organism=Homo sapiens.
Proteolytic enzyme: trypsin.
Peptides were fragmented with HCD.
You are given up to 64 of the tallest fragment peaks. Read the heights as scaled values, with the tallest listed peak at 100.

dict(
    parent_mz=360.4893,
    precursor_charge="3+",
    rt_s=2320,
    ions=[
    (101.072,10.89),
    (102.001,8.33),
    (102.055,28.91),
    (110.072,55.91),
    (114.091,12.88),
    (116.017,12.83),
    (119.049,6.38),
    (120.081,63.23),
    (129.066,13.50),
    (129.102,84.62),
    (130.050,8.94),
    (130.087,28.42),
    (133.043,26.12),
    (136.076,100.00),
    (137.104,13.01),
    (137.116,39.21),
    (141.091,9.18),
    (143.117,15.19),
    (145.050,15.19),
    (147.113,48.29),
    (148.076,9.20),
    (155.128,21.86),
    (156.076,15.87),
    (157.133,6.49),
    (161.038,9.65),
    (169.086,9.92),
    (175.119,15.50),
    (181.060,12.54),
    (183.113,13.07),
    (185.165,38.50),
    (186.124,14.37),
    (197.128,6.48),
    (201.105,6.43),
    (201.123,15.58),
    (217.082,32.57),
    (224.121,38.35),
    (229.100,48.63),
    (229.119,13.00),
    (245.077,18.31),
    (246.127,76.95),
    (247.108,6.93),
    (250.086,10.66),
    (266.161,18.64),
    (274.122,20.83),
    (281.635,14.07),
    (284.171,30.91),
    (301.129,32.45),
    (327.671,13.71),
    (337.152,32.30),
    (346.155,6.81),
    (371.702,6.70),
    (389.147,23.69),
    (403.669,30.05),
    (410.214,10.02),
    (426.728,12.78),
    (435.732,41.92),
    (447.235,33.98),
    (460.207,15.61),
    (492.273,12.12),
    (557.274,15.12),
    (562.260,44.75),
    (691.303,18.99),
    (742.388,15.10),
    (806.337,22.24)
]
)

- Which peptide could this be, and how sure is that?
  1. C[Carbamidomethyl]LDEN[Deamidated]YHK (confident)

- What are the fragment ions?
  136.076 [Y immonium] | 129.102 [y1-H2O] | 246.127 [a2] | 110.072 [H immonium] | 147.113 [y1] | 562.260 [y4] | 224.121 [y3^2] | 447.235 [y3] | 217.082 [int DE-CO] | 301.129 [int YH] | 337.152 [y5-H2O^2] | 284.171 [y2] | 403.669 [y6^2] | 102.055 [E immonium] | 130.087 [y1-NH3] | 133.043 [a1] | 389.147 [b3] | 806.337 [y6] | 274.122 [b2] | 691.303 [y5] | 266.161 [y2-H2O] | 245.077 [int DE] | 460.207 [y7^2] | 201.123 [int LD-CO] | 281.635 [y4^2] | 229.119 [int LD] | 346.155 [y5^2]